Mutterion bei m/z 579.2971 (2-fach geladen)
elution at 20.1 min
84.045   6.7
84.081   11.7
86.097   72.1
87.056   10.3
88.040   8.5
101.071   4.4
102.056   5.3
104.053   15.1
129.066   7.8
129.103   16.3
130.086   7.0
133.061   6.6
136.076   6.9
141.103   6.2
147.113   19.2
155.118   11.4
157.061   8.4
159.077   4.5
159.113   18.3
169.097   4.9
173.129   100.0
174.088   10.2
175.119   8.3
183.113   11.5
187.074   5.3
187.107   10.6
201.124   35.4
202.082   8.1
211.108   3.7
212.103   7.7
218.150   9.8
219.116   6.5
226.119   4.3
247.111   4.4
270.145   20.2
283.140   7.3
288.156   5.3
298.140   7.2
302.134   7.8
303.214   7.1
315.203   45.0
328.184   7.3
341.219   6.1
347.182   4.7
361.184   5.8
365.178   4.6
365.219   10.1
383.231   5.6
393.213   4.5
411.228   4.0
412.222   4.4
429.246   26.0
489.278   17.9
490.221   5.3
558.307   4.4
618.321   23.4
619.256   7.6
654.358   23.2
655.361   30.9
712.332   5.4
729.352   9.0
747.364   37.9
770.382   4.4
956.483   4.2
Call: [Gln->pyro-Glu]-QVSIEEGERK
Certainty: 99%
Next best: none
Chemical formula: C48H80N14O19 | Calculated monoisotopic mass: 1156.5724 Da | Precursor mass error: +6.2 ppm | Matched intensity: 36% | Source protein: RAB6A, member RAS oncogene family (RAB6A, A0ABI7YVD7) | Protein positions: 135-144 | Protein's organism: Felis catus | Measured neutral mass: 1156.580 Da
Fragment ions: 84.045: a1; 84.081: immonium K-17; 86.097: immonium L/I; 101.071: immonium Q; 102.056: immonium E; 129.103: y1-18; 130.086: y1-17; 147.113: y1; 183.113: a2; 211.108: b2; 270.145: a3; 298.140: b3; 303.214: y2; 365.178: y6-18^2; 383.231: a4; 393.213: b4-18; 411.228: b4; 489.278: y4; 618.321: y5; 729.352: y6-18; 747.364: y6

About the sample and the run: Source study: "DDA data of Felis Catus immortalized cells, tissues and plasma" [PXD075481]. In terms of species, the sample is from Felis catus. Sample conditions: material: brain tissue; health: healthy. Peptides were generated by digestion with trypsin. Measured on Q Exactive HF (HCD).